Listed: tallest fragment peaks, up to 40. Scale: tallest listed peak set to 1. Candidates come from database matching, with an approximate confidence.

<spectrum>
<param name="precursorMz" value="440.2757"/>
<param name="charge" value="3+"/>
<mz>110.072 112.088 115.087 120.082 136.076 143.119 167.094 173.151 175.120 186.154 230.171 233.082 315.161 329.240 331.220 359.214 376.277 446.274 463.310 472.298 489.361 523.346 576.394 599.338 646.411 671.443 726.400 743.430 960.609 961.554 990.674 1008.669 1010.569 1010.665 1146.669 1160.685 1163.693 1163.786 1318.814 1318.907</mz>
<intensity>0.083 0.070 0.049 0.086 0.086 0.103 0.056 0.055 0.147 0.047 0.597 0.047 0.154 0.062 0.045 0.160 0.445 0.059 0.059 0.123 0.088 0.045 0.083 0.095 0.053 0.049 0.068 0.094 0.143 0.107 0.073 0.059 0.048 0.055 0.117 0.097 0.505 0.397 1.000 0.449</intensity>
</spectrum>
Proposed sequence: (tmt)-EIRDSLK(tmt) (low, 50%); alternatively (tmt)-ELRDSIK(tmt) (low, 50%)
The I/L forms fit the peaks equally well.
Matched peaks, taking the likeliest candidate: 376.28: y1 +K(tmt); 489.36: y2 +L; 576.39: y3 +S; 960.61: y6 +IRD; 359.21: b1 +(tmt)-E; 472.30: b2 +I; 743.43: b4 +RD; 726.40: b4-NH3; 331.22: a1; 1318.81: parent; 112.09: imm(R-NH3); 230.17: intact tag

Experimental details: Source species: Cupriavidus necator H16. Conditions of this sample: strain: H16; material: cells. Peptides were produced with trypsin as the protease. The measurements were made on Q Exactive. Peaks come from MaxQuant's processed lists, in which most multiply charged fragments are given as 1+.